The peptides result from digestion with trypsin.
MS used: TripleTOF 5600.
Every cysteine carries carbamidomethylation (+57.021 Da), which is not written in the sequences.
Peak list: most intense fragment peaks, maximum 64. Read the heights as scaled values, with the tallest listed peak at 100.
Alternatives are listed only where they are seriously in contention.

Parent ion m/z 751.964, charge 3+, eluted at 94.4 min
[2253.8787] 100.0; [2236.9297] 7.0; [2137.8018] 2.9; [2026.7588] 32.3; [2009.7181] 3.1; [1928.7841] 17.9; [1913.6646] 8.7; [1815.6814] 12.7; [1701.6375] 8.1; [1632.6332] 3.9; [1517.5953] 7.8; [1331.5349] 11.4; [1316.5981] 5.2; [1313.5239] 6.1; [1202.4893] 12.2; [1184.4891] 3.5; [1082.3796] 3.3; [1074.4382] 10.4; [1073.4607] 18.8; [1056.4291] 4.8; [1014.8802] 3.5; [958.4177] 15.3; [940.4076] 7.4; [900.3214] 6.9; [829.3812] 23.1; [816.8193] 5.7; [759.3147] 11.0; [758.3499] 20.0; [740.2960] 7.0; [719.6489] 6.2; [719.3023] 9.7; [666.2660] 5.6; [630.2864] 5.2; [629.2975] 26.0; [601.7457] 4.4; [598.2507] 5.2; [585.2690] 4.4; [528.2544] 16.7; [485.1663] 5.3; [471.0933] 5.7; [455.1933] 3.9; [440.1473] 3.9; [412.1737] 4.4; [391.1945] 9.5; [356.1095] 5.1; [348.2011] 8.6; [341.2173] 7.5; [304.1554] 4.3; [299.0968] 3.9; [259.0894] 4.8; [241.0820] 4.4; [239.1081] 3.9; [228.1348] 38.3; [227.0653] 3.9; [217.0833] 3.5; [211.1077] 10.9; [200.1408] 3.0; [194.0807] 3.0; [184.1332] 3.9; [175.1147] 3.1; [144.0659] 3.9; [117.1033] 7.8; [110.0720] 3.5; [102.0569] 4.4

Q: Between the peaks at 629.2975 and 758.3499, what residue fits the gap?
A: Spacing 129.0524 -> glutamate (E), residue mass 129.0426.

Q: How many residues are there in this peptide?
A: 19 residues in total.

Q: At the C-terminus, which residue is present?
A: Arginine (R)

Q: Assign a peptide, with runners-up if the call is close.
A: VQLNS(+79.97)DGEEEDEAETHSER
ID confidence: very high

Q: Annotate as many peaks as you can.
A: [(110.0720, "imm(H)"), (200.1408, "a2"), (211.1077, "b2-17"), (217.0833, "internal-SE"), (228.1348, "b2"), (341.2173, "b3"), (391.1945, "y3"), (528.2544, "y4"), (601.7457, "y10^2"), (629.2975, "y5"), (666.2660, "y11^2"), (719.3023, "p-98^3"), (758.3499, "y6"), (759.3147, "y13^2"), (816.8193, "y14^2"), (829.3812, "y7"), (900.3214, "y15^2"), (940.4076, "y8-18"), (958.4177, "y8"), (1056.4291, "y9-17"), (1073.4607, "y9"), (1184.4891, "y10-18"), (1202.4893, "y10"), (1313.5239, "y11-18"), (1331.5349, "y11"), (1517.5953, "y13"), (1632.6332, "y14"), (1701.6375, "y15-98"), (1815.6814, "y16-98"), (1913.6646, "y16"), (1928.7841, "y17-98"), (2009.7181, "y17-17"), (2026.7588, "y17"), (2137.8018, "y18-17"), (2253.8787, "p")]

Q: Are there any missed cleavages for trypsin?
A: There are none.

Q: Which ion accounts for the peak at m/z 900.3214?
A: The signal at m/z 900.3214 corresponds to y15^2, namely the last 15 residues (SDGEEEDEAETHSER), charge 2+.

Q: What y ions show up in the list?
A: y3, y4, y5, y6, y7, y8, y9, y10, y11, y13, y14, y15, y16 and y17.